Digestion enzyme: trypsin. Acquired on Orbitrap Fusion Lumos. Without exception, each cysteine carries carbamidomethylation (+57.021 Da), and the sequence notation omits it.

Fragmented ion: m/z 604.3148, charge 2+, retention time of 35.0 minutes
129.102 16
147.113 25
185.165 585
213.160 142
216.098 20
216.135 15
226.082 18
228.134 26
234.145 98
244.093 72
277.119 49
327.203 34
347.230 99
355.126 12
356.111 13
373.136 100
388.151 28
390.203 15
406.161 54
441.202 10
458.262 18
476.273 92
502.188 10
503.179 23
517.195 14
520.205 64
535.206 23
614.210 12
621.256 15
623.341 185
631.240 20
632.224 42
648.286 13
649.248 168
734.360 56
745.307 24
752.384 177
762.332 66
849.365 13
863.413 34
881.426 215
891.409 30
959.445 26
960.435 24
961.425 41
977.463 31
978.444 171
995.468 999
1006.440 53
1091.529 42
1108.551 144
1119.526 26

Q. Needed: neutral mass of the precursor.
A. Result 1206.615 Da; calc: (m/z − 1.00728) × 2.

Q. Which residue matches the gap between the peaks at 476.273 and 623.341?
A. Gap: 147.068 | Match: phenylalanine (F) | Residue mass: 147.068

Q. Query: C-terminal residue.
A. Lysine [K].

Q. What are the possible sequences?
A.
* VINEEFEISK [0.99]

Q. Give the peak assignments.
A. 995.47 -> y8, 185.17 -> a2, 881.43 -> y7, 623.34 -> y5, 752.38 -> y6, 978.44 -> y8-NH3, 1108.55 -> y9, 213.16 -> b2, 373.14 -> internal NEE, 347.23 -> y3, 234.15 -> y2, 476.27 -> y4, 244.09 -> internal NE, 520.21 -> internal NEEF, 406.16 -> internal EEF, 277.12 -> internal EF, 1091.53 -> y9-NH3, 863.41 -> y7-H2O, 327.20 -> b3, 977.46 -> y8-H2O, 388.15 -> internal EEF-H2O, 228.13 -> internal IN, 147.11 -> y1, 535.21 -> internal EEFE, 216.10 -> internal NE-CO, 226.08 -> internal NE-H2O, 458.26 -> y4-H2O, 129.10 -> y1-H2O, 216.14 -> y2-H2O, 390.20 -> internal FEI, 355.13 -> internal NEE-H2O

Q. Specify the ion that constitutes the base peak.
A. m/z: 995.468 | Ion: y8 | Description: the last 8 residues (NEEFEISK), charge 1+